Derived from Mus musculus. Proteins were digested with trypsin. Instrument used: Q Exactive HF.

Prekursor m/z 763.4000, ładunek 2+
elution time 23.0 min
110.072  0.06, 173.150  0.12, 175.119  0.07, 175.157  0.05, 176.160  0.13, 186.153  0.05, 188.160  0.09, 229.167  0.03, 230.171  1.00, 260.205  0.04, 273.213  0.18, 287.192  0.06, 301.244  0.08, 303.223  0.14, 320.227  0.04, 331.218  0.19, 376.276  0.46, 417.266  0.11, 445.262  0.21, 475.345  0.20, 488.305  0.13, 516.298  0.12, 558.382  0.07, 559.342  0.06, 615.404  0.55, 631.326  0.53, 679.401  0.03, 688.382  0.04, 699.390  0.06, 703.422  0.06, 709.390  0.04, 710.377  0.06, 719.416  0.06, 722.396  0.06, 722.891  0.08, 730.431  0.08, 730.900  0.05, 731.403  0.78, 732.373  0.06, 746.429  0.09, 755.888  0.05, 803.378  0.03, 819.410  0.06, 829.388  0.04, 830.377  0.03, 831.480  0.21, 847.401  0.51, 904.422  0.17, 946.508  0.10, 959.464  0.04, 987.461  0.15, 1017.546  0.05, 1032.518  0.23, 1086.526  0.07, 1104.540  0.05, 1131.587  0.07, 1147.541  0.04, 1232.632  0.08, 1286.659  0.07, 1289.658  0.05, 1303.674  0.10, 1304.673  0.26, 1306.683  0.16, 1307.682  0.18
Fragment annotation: 230.171 is whole tag | 303.223 is a1 | 331.218 is b1 | 376.276 is y1 | 417.266 is a2 | 445.262 is b2 | 475.345 is y2 | 488.305 is a3 | 516.298 is b3 | 558.382 is y3-CH4SO | 615.404 is y4-CH4SO | 631.326 is b4 | 679.401 is y4 | 730.431 is y5-CH4SO | 731.403 is prec-CH4SO²⁺ | 732.373 is b5 | 819.410 is a6 | 829.388 is b6-H2O | 830.377 is b6-NH3 | 831.480 is y6-CH4SO | 847.401 is b6 | 904.422 is b7 | 946.508 is y7-CH4SO | 987.461 is b8-CH4SO | 1017.546 is y8-CH4SO | 1086.526 is b9-CH4SO | 1131.587 is y9-CH4SO
Rank 1: [TMT6plex]-TNADTDGM[Oxidation]VK[TMT6plex]
Probability correct: 0.99
Modified residues: a TMT 6/10/11-plex tag on the N-terminus, oxidation on M8 and a TMT 6/10/11-plex tag on K10
Calculated monoisotopic mass: 1524.7860 Da
Explained intensity: 67%
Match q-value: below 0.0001
Source protein: Dihydrolipoyl dehydrogenase, mitochondrial (Dld, O08749)
Precursor neutral mass: 1524.785 Da